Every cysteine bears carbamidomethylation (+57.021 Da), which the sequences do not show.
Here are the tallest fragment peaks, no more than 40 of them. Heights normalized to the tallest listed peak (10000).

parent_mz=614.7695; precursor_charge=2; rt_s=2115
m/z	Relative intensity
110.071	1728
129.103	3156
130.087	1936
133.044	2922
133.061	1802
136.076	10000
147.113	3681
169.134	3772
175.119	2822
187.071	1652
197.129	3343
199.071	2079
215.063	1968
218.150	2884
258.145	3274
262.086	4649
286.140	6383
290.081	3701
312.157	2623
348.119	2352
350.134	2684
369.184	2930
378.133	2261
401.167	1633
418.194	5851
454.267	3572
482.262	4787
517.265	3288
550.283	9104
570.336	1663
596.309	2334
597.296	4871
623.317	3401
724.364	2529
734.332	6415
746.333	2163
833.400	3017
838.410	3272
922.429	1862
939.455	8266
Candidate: CETNTGEVYR
Confidence: near certain
PTMs: only the fixed ones; Backbone bonds with an ion: 5 of 9; Peptide ends: one end was not made by the enzyme; Residues the ladder does not order: C1-E2, G6-Y9
Assigned peaks: 136.076 (imm. Y), 939.455 (y8), 286.140 (internal GEV), 262.086 (a2), 290.081 (b2), 623.317 (y5), 838.410 (y7), 133.044 (a1), 175.119 (y1), 724.364 (y6), 922.429 (y8-NH3)

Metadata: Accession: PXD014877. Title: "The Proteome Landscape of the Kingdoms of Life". Recorded for this sample: organism: Gallus gallus; fraction: high-pH fraction 7. Enzymatic digestion was performed using trypsin. MS instrument: Q Exactive | fragmentation: HCD.